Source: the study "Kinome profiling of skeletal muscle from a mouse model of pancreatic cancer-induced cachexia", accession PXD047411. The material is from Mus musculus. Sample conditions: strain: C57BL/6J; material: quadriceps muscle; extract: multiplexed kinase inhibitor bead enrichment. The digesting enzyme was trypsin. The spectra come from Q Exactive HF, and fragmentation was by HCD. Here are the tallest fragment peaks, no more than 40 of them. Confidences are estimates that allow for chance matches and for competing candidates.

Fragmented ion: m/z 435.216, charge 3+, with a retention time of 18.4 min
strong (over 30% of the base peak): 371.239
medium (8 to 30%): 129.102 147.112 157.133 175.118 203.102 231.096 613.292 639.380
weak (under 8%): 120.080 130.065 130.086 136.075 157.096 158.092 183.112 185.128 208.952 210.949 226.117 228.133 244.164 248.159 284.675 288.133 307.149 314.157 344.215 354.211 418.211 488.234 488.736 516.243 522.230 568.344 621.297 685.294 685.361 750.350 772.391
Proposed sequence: LNTPQHPPEDR, confident, 99%
Molecular formula: C55H86N18O19; Calculated monoisotopic mass: 1302.6317 Da; Share of listed intensity explained: 18%; Bonds covered: 6 of 10; Protein: Junctophilin-1 (Jph1, Q9ET80); Protein positions: 556-566; Species: Mus musculus; Precursor neutral mass: 1302.626 Da; Order not fixed by the main ion series: L1-N2, P4-Q5, P8-D10
Ion assignments: 158.092 [y(1)-NH3], 175.118 [y(1)], 228.133 [b(2)], 307.149 [y(5)^2], 488.234 [y(8)^2], 516.243 [y(4)], 613.292 [y(5)], 750.350 [y(6)]